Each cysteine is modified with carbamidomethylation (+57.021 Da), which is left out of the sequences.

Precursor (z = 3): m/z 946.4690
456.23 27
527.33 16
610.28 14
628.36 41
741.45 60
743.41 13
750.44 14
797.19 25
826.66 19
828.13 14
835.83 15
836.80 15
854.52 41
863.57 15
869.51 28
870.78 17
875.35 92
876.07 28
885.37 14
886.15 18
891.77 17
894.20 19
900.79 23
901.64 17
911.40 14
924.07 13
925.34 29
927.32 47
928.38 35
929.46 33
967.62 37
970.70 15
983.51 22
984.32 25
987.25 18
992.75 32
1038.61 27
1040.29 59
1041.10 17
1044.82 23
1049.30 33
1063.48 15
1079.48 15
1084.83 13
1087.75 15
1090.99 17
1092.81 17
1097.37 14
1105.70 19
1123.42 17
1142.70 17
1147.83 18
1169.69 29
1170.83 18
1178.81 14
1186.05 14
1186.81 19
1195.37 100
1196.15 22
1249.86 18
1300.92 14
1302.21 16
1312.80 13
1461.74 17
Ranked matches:
1. TLPHPGFPTDMQSQMMALLLTAN(deam)GHK - moderate, 80%
2. other - very weak, 20%
Observed mass: 2836.385 Da
Fragment annotation: 1195.37 = y22 2+, 875.35 = y24 3+, 741.45 = y7, 1040.29 = b19-H2O 2+, 854.52 = y8, 628.36 = y6, 967.62 = y9, 1049.30 = b19 2+, 992.75 = b18 2+, 1169.69 = y11, 456.23 = y4, 1038.61 = y10, 1044.82 = y19 2+, 900.79 = b16 2+, 983.51 = b18-H2O 2+, 1105.70 = b20 2+, 1170.83 = y11 isotope, 527.33 = y5, 1063.48 = b10, 750.44 = b7

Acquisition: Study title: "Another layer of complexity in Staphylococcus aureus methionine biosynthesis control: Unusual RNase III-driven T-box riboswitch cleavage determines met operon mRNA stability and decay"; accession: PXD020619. The sample comes from Staphylococcus aureus subsp. aureus str. Newman. Sample details: strain: Newman; material: cells; medium: chemically defined medium without methionine; treatment: methionine addition after methionine deprivation; dose: 10 mM methionine; time: 240 min after methionine addition; method: Orbitrap Elite, label-free. Digestion: trypsin. Fragmentation | CID. Fragment m/z values are accurate only to about 0.5.